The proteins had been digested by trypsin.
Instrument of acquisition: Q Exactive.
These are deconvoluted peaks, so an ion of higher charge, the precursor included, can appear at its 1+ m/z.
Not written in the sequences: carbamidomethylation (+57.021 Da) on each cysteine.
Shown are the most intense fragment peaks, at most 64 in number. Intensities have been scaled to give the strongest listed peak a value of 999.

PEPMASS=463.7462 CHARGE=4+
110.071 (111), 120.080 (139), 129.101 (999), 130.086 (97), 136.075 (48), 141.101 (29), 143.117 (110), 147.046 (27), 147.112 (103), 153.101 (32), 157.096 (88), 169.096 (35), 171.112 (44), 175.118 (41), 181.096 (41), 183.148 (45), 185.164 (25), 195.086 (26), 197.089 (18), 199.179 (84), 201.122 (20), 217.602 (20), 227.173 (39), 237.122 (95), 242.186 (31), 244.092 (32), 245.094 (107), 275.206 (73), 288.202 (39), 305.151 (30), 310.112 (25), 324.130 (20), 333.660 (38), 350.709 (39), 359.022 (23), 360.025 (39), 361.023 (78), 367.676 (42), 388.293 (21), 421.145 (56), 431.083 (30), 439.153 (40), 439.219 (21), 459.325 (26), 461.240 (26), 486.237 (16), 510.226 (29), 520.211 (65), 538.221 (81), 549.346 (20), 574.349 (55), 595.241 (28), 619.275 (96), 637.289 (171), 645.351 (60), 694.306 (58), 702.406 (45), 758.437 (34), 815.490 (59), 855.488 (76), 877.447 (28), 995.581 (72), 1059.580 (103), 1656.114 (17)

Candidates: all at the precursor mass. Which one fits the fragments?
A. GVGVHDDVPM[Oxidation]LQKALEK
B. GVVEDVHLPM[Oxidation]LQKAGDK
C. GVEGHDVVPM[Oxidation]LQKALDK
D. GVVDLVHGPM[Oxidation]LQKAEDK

C; GVEGHDVVPM[Oxidation]LQKALDK. Matched b and y ion counts: 2 for A, 2 for B, 8 for C and 2 for D.

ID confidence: secure
Peak annotations: 147.112: y1; 574.349: y5; 702.406: y6; 815.490: y7; 1059.580: y9; 157.096: b2; 595.241: b6; 694.306: b7; 130.086: y1-NH3; 995.581: y9-CH4SO; 510.226: b10-H2O++; 129.101: a2; 195.086: internal-GH; 245.094: internal-PM[Oxidation]; 310.112: internal-GHD; 439.153: internal-EGHD; 486.237: internal-PM[Oxidation]LQ; 110.071: immonium H